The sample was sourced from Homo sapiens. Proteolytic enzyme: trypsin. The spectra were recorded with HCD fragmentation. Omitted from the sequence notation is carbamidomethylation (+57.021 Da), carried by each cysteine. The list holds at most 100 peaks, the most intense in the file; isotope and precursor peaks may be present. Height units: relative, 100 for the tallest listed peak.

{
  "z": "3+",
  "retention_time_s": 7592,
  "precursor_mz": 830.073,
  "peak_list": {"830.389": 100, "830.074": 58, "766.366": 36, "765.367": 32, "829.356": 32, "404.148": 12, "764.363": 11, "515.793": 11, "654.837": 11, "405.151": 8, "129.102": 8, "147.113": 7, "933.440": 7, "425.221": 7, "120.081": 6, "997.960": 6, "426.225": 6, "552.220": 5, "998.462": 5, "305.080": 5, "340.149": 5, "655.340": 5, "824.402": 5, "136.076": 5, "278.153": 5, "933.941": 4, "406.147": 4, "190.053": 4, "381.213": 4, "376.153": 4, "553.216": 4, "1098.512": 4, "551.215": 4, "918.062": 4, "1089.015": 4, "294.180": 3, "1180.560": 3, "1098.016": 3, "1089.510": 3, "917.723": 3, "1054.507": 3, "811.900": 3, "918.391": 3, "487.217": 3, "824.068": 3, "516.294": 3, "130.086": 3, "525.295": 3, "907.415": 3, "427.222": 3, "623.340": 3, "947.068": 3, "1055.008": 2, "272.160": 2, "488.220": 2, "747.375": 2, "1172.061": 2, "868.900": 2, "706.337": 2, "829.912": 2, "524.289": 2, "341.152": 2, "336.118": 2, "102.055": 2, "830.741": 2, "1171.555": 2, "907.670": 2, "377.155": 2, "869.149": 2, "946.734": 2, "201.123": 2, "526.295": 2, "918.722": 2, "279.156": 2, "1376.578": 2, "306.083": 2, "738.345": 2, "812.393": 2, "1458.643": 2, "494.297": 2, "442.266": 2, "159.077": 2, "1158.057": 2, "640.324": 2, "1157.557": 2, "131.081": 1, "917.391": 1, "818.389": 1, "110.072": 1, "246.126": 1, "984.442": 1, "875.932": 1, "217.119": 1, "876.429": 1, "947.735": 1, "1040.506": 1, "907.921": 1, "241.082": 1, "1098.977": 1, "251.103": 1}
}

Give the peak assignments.
147.113 y1+ +K
294.180 y2+ +F
381.213 y3+ +S
494.297 y4+ +L
623.340 y5+ +E
1180.560 y10+
1458.643 y12+ +YD
515.793 b9++
654.837 b11++ +YD
747.375 b13++ +GQ
811.900 b14++ +E
875.932 b15++ +Q
933.440 b16++ +D
997.960 b17++ +E
1054.507 b18++ +L
1098.016 b19++ +S
1171.555 b20++ +F
130.086 y1-NH3+
1157.557 y19-H2O++
1089.015 b19-H2O++
129.102 a2+
824.068 parent-H2O+++
830.074 parent+++
336.118 internal-YDG
102.055 immonium E
120.081 immonium F
136.076 immonium Y
516.294 b9++ iso1
655.340 b11++ iso1
824.402 parent-H2O+++ iso1
876.429 b15++ iso1
933.941 b16++ iso1
998.462 b17++ iso1
1055.008 b18++ iso1
1089.510 b19-H2O++ iso1
1098.512 b19++ iso1
1158.057 y19-H2O++ iso1
1172.061 b20++ iso1

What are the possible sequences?
GVRVRALYDYDGQEQDELSFK (0.99)

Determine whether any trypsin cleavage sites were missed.
2 (after R3 and R5).

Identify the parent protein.
Protein kinase C and casein kinase substrate in neurons protein 1 (PACSIN1, Q9BY11), residues 387 to 407.

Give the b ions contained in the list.
b9, b11, b13, b14, b15, b16, b17, b18, b19 and b20.